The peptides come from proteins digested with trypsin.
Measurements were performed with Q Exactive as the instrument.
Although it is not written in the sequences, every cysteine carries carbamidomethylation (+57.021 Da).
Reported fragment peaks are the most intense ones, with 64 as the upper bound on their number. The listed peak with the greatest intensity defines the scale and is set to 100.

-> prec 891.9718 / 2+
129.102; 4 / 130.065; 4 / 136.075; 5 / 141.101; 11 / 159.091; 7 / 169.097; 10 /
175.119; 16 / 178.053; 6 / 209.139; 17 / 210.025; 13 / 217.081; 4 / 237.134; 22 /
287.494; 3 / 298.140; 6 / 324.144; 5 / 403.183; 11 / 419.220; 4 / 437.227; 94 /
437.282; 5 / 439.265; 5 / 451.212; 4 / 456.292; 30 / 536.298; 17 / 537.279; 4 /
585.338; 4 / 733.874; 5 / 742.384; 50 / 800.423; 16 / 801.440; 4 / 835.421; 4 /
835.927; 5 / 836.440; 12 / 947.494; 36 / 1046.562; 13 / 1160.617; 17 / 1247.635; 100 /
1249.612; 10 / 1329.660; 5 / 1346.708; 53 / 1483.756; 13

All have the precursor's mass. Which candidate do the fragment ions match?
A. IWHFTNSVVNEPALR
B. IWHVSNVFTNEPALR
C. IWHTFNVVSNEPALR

B, i.e. IWHVSNVFTNEPALR. The b and y ion matches total 8 for A, 15 for B and 8 for C.

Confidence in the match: almost certain
Labelled peaks: PA-28 internal 141.10, imm W 159.09, PA internal 169.10, y1 175.12, HV-28 internal 209.14, HV internal 237.13, EPA internal 298.14, WH internal 324.14, b3-18 419.22, b3 437.23, y4-17 439.27, y4 456.29, b4 536.30, y5 585.34, y13-17^2 733.87, y13^2 742.38, y7 800.42, y14^2 835.42, y14^2 13C 835.93, b7 836.44, y8 947.49, y9 1046.56, y10 1160.62, y11 1247.64, y12 1346.71, y13 1483.76